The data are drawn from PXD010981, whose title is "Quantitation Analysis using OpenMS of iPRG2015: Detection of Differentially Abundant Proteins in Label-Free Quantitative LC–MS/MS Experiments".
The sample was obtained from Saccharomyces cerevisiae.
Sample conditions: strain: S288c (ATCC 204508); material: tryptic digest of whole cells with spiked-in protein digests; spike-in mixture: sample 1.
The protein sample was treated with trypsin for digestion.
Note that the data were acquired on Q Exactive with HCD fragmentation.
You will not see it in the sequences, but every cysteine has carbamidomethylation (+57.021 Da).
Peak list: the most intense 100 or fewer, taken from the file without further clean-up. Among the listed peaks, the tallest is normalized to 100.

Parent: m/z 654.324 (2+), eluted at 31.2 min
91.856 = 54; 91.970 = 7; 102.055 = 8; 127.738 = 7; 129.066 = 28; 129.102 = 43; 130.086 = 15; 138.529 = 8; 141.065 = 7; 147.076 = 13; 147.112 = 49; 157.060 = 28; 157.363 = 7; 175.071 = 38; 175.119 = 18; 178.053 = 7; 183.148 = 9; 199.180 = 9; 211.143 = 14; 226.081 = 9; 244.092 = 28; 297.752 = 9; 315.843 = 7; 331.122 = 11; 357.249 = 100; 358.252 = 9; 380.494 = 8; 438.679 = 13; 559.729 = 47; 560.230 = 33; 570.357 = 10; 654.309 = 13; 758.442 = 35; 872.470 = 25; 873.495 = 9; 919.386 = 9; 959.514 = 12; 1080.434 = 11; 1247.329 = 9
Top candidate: SSSSSNSTNVPIK
Certainty: very high, 99%
Modifications: none
Calculated monoisotopic mass: 1306.6365 Da
Bonds covered: 6 of 12
Source protein: Histone-lysine N-methyltransferase, H3 lysine-4 specific (SET1, P38827)
Order not shown by the fragments: S5-N6, S7-T8, N9-V10, P11-I12
Annotated peaks: 147.112 y1, 357.249 y3, 570.357 y5, 758.442 y7, 959.514 y9, 175.071 b2, 129.102 y1-H2O, 130.086 y1-NH3, 157.060 b2-H2O, 244.092 b3-H2O, 331.122 b4-H2O, 147.076 a2, 183.148 int(PI-CO), 211.143 int(PI), 358.252 y3 M+1